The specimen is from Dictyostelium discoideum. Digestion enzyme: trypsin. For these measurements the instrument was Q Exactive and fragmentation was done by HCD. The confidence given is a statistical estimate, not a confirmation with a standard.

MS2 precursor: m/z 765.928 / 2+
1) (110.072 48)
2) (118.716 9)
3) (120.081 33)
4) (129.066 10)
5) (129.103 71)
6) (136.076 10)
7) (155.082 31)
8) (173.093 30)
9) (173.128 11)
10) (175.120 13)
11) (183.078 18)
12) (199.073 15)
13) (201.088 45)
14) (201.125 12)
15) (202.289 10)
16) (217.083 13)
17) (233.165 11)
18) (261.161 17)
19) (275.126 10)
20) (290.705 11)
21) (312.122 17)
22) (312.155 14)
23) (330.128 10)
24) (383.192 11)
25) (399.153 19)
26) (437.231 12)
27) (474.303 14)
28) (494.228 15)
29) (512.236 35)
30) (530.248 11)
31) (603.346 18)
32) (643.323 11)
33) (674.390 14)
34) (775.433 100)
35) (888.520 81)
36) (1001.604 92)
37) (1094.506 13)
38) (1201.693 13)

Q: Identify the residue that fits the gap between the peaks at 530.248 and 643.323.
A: Delta = 113.075; match: leucine or isoleucine (L/I) (residue mass 113.084).

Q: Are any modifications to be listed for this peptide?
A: No, none.

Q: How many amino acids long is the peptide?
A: The peptide has 14 residues.

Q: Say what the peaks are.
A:
474.30	y4
603.35	y5
674.39	y6
775.43	y7
888.52	y8
1001.60	y9
201.09	b2
330.13	b3
530.25	b5
643.32	b6
129.10	y1-H2O
183.08	b2-H2O
312.12	b3-H2O
399.15	b4-H2O
512.24	b5-H2O
173.09	a2
173.13	int SL-CO
199.07	int ES-H2O
201.13	int SL
217.08	int ES

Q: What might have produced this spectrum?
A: {"EAESLLITAEAQKK": 0.99}

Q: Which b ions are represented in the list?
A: b2, b3, b5 and b6.

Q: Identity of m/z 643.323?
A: m/z 643.323 is identified as b6, representing the first 6 residues (EAESLL), charge 1+.

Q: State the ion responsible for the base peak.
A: Identity of m/z 775.433: y7 - the last 7 residues (TAEAQKK), charge 1+.